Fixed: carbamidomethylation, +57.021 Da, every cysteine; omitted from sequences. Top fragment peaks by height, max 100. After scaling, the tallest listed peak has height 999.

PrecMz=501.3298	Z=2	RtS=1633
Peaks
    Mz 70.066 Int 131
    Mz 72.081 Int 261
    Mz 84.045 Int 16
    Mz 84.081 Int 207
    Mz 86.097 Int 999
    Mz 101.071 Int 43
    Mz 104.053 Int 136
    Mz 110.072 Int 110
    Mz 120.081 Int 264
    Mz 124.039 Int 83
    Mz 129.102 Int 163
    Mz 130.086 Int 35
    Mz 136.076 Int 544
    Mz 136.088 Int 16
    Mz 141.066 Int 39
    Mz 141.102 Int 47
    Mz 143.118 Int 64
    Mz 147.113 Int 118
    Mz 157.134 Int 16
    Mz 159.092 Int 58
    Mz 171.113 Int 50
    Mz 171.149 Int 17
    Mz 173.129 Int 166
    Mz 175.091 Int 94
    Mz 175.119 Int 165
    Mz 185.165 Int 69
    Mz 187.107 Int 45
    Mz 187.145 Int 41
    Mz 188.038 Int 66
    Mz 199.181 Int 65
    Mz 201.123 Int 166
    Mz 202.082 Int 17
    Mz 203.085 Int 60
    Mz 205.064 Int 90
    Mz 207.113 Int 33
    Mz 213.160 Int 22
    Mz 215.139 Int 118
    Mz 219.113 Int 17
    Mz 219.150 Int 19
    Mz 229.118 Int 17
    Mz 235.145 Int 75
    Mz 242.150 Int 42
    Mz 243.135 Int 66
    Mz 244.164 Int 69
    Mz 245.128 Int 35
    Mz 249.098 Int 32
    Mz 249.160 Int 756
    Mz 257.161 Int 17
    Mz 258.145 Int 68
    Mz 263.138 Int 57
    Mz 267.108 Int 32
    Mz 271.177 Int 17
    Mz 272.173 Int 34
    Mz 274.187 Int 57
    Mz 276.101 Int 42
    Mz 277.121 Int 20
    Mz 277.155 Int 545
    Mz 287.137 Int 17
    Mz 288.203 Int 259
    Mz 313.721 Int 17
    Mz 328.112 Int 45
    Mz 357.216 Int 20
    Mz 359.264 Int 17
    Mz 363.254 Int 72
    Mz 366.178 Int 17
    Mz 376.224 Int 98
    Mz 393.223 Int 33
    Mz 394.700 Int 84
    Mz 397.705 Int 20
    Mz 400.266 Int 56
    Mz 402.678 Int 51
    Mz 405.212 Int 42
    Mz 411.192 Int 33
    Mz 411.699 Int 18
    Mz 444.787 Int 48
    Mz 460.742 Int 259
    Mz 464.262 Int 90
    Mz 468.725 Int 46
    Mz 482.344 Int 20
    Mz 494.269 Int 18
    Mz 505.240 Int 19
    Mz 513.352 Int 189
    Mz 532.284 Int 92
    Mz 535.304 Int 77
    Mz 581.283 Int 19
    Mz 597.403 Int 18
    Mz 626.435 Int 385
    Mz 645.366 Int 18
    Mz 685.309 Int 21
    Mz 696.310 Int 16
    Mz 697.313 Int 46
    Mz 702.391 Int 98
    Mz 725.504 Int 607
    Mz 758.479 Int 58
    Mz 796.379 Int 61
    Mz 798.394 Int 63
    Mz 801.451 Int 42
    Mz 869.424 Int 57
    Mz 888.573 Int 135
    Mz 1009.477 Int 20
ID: IYVLIRPK, secure, 99%
Modified residues: none
Chemical formula: C49H84N12O10
Calculated monoisotopic mass: 1000.6433 Da
Share of listed intensity explained: 56%
Backbone bonds with an ion: 7 of 7
Neutral mass: 1000.645 Da
Order not shown by the fragments: none
Ions assigned: imm L/I = 86.10, a2 = 249.16, y6 = 725.50, b2 = 277.16, imm Y = 136.08, y5 = 626.44, imm V = 72.08, imm K-NH3 = 84.08, y4 = 513.35, y1-H2O = 129.10, y7 = 888.57, imm P = 70.07, y1 = 147.11, b3 = 376.22, int YV-CO = 235.15, y6²⁺ = 363.25, y2 = 244.16, int VL-CO = 185.17, int YV = 263.14, y3 = 400.27, y7²⁺ = 444.79, y1-NH3 = 130.09, int VL = 213.16, int VLIR = 482.34, y5²⁺ = 313.72

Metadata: organism=Psylliodes chrysocephalus. The study asks whether the microRNA pathway regulates obligatory summer dormancy (aestivation) in the cabbage stem flea beetle. Female adults fed dsRNA against Dicer-1 and Drosha, or control dsRNA against GFP, were sampled before aestivation (5 days) and during aestivation (15 days), with controls also at 30 days. Whole-body proteomes were compared by label-free quantification. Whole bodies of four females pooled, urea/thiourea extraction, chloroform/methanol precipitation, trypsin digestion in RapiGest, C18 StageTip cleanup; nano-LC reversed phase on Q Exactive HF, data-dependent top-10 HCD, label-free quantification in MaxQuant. The sample: material: whole body, adult females (pool of 4). The protease used was trypsin. Fragmentation technique: HCD.